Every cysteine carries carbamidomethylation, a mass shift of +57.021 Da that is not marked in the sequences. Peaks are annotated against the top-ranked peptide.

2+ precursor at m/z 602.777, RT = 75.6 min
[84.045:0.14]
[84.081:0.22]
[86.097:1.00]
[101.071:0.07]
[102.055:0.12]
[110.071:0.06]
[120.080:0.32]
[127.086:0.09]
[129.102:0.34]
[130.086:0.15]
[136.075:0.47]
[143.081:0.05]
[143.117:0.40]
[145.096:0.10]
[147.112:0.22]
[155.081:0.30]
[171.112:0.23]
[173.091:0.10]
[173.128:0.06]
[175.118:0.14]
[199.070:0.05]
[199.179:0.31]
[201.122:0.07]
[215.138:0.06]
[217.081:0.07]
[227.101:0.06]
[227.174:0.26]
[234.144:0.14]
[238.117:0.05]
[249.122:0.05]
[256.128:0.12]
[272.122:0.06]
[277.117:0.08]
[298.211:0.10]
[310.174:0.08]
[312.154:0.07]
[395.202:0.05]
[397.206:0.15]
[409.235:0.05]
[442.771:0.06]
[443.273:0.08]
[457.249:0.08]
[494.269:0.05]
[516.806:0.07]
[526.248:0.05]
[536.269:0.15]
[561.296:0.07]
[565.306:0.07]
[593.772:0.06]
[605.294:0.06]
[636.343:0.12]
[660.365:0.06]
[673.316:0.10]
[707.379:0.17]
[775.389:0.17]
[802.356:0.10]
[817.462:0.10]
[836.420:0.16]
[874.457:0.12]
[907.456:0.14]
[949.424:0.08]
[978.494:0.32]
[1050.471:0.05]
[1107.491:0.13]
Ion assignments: 84.045 is immonium E-H2O; 84.081 is immonium K-NH3; 102.055 is immonium E; 120.080 is immonium F; 127.086 is a2; 129.102 is y1-H2O; 130.086 is y1-NH3; 136.075 is immonium Y; 147.112 is y1; 155.081 is b2; 234.144 is y2; 238.117 is b3-H2O; 256.128 is b3; 397.206 is y3; 526.248 is y4; 593.772 is prec-H2O^2+; 673.316 is y5; 802.356 is y6; 949.424 is y7; 1050.471 is y8; 1107.491 is y9
Best candidate: PGTFEFEYSK
Estimated probability: 0.99
Lower-ranked matches: none in contention
PTMs: none | Elemental formula: C57H77N11O18 | Monoisotopic mass: 1203.5448 Da | Explained intensity: 37% | Protein's organism: Sparus aurata

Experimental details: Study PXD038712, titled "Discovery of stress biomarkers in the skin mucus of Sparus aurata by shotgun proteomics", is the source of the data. organism=Sparus aurata. Experimental condition: material: skin mucus; treatment: hypoxia. Protein cleavage by trypsin. The mass spectrometer used for acquisition was Q Exactive.